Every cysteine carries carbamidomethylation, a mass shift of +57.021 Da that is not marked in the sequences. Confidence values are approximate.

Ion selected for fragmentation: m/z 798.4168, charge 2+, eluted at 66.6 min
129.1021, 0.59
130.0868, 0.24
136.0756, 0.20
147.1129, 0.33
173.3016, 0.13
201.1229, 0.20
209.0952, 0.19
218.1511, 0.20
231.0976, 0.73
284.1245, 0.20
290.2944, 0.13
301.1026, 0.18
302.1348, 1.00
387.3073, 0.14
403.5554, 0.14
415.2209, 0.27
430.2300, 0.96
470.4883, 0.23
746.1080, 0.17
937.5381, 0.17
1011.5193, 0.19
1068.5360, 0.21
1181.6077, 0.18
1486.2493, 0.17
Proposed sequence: TEAILGPNEQIPGEK
Confidence: 99%
Formula: C69H114N18O25
Calculated mass: 1594.8203 Da
Precursor mass error: -0.8 ppm
Precursor neutral mass: 1594.819 Da
Residues whose order the peaks leave open: T1-E2, P7-I11, P12-E14
Marked peaks: 302.1348 [b3+]; 430.2300 [y4+]; 231.0976 [b2+]; 129.1021 [y1-H2O+]; 147.1129 [y1+]; 415.2209 [b4+]; 130.0868 [y1-NH3+]; 1068.5360 [y10+]; 284.1245 [b3-H2O+]; 1011.5193 [y9+]; 1181.6077 [y11+]

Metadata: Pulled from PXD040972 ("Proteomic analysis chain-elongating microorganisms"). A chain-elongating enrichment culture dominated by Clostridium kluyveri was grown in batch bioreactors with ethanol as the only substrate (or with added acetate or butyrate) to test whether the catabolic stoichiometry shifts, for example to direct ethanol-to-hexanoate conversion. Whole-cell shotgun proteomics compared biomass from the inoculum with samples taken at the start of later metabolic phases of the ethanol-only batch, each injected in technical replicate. Cell pellets lysed by bead beating in TEAB/NaDOC/B-PER, TCA precipitation, reduction, alkylation, trypsin digestion, HLB SPE; nanoLC C18 (EASY-nLC 1200) with Q Exactive Plus Orbitrap, DDA top 10, label-free quantification. Conditions of this sample: organism: Clostridium kluyveri-dominated enrichment culture; material: cell pellet; medium: mineral medium. For digestion, trypsin was used. These are HCD spectra.